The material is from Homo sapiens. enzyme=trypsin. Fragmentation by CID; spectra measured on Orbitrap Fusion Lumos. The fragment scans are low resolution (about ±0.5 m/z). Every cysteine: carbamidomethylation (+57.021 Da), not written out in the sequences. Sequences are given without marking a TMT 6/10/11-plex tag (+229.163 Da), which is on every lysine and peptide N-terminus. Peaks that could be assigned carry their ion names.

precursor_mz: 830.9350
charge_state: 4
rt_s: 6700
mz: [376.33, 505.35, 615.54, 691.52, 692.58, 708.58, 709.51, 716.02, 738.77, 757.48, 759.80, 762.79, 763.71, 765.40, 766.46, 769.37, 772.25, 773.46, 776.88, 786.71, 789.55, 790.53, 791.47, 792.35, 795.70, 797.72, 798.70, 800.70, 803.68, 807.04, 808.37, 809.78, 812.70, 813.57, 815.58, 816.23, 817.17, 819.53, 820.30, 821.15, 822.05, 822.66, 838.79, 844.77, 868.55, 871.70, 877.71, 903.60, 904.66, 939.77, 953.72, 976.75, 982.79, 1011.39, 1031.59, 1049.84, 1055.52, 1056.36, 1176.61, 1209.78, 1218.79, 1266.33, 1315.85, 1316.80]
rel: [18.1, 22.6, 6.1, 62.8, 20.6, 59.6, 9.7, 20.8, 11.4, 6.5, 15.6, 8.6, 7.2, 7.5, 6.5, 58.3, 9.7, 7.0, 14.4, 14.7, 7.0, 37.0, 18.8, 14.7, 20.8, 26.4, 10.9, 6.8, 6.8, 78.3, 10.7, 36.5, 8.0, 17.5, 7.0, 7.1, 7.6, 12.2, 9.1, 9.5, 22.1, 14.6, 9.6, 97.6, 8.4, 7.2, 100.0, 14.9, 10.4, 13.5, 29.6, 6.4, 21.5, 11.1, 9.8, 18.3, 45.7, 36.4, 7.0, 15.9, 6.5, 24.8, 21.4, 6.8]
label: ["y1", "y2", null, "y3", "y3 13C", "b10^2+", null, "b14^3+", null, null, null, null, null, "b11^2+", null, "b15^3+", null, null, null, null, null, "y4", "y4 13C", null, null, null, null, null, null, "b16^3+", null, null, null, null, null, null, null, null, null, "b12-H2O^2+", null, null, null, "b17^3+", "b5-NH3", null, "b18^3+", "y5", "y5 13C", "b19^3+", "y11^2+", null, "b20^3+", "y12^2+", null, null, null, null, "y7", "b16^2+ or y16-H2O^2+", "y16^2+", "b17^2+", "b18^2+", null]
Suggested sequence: CRPLEENTADNEKECIIVWEK (confidence 99%)
Modified residues: only the fixed ones; Calculated monoisotopic mass: 3319.7149 Da; Error: -1.2 ppm; Bond coverage: 11 of 20; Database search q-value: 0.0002; Protein: E3 SUMO-protein ligase RanBP2 (RANBP2, P49792); Position in protein: 2696-2716; Protein's organism: Homo sapiens; Precursor neutral mass: 3319.711 Da